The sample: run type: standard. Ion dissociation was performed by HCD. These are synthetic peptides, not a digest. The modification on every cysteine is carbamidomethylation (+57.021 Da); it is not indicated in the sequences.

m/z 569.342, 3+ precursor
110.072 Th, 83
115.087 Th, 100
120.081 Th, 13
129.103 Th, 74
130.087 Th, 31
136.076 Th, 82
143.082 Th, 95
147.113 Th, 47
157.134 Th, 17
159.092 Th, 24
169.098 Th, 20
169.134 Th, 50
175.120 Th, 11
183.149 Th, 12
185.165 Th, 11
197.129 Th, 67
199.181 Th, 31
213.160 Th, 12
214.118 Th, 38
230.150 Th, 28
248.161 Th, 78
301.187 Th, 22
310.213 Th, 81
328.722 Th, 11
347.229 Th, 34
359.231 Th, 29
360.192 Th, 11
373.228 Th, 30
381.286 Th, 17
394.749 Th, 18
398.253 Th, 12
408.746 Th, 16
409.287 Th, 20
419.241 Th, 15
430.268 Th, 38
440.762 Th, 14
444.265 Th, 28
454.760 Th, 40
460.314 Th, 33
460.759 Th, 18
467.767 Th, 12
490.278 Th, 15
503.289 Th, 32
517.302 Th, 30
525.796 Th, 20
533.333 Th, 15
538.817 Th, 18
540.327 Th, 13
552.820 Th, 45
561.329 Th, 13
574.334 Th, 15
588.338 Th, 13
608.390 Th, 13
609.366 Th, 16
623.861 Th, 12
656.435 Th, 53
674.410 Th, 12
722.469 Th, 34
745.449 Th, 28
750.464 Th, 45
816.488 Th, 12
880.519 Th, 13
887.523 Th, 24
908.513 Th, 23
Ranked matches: {"AAAIGRPLHYPVLVTK": "99%"}
Mods: none; Theoretical neutral mass: 1705.0039 Da; Backbone bonds with an ion: 10 of 15; Measured neutral mass: 1705.004 Da; Order not fixed by the main ion series: I4-R6, P7-L8, P11-V12
Interpreted peaks:
110.072 Th, 83 = imm H
115.087 Th, 100 = a2
120.081 Th, 13 = ?
129.103 Th, 74 = y1-H2O
130.087 Th, 31 = y1-NH3
136.076 Th, 82 = imm Y
143.082 Th, 95 = b2
147.113 Th, 47 = y1
157.134 Th, 17 = ?
159.092 Th, 24 = ?
169.098 Th, 20 = ?
169.134 Th, 50 = int PV-CO
175.120 Th, 11 = ?
183.149 Th, 12 = ?
185.165 Th, 11 = int VL-CO
197.129 Th, 67 = int PV
199.181 Th, 31 = ?
213.160 Th, 12 = int VL
214.118 Th, 38 = b3
230.150 Th, 28 = y2-H2O
248.161 Th, 78 = y2
301.187 Th, 22 = ?
310.213 Th, 81 = int PVL
328.722 Th, 11 = y6^2+
347.229 Th, 34 = y3
359.231 Th, 29 = ?
360.192 Th, 11 = int YPV
373.228 Th, 30 = ?
381.286 Th, 17 = ?
394.749 Th, 18 = ?
398.253 Th, 12 = int AIGR
408.746 Th, 16 = ?
409.287 Th, 20 = ?
419.241 Th, 15 = ?
430.268 Th, 38 = ?
440.762 Th, 14 = ?
444.265 Th, 28 = b9^2+
454.760 Th, 40 = ?
460.314 Th, 33 = y4
460.759 Th, 18 = ?
467.767 Th, 12 = ?
490.278 Th, 15 = ?
503.289 Th, 32 = ?
517.302 Th, 30 = ?
525.796 Th, 20 = b10^2+
533.333 Th, 15 = ?
538.817 Th, 18 = ?
540.327 Th, 13 = b6
552.820 Th, 45 = ?
561.329 Th, 13 = ?
574.334 Th, 15 = ?
588.338 Th, 13 = ?
608.390 Th, 13 = ?
609.366 Th, 16 = ?
623.861 Th, 12 = b12^2+
656.435 Th, 53 = y6
674.410 Th, 12 = ?
722.469 Th, 34 = a8
745.449 Th, 28 = ?
750.464 Th, 45 = b8
816.488 Th, 12 = ?
880.519 Th, 13 = ?
887.523 Th, 24 = b9
908.513 Th, 23 = ?